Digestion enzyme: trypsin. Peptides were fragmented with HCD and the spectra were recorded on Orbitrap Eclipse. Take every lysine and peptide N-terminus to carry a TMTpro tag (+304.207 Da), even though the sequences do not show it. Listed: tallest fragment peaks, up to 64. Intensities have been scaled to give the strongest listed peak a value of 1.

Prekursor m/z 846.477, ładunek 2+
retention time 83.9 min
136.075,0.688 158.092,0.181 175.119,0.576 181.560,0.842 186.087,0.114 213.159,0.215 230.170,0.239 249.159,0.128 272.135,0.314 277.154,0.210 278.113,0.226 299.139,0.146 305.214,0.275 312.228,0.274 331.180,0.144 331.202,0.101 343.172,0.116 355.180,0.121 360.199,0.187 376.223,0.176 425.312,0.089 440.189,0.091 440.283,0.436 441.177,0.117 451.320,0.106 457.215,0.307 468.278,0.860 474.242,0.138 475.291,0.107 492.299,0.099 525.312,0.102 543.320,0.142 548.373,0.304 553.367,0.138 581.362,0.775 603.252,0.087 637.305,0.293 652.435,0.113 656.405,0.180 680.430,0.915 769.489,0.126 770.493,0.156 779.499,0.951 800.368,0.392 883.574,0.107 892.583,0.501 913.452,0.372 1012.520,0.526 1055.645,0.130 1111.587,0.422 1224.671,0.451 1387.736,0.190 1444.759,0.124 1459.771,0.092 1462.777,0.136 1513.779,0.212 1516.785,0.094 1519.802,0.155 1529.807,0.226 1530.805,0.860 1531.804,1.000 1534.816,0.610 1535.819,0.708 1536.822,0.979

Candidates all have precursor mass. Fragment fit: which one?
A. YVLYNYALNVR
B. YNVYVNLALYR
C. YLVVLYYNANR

Pick C, YLVVLYYNANR.

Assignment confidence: 99%
Fragment assignments: 779.499 [b4+], 680.430 [b3+], 468.278 [b1+], 581.362 [b2+], 136.075 [Imm-Y], 175.119 [y1+], 1012.520 [y8+], 892.583 [b5+], 1224.671 [y10+], 440.283 [a1+], 1111.587 [y9+], 800.368 [y6+], 913.452 [y7+], 272.135 [y2-NH3+], 457.215 [y4-NH3+], 637.305 [y5+], 305.214 [intact tag], 312.228 [internal LVV], 278.113 [internal YN], 213.159 [internal LV], 277.154 [internal LY], 360.199 [y3+], 158.092 [y1-NH3+], 376.223 [internal VLY], 553.367 [a2+], 474.242 [y4+], 1055.645 [b6+], 249.159 [internal LY-CO], 441.177 [internal YYN], 343.172 [y3-NH3+], 186.087 [internal NA], 652.435 [a3+], 475.291 [internal VVLY], 425.312 [internal LVVL]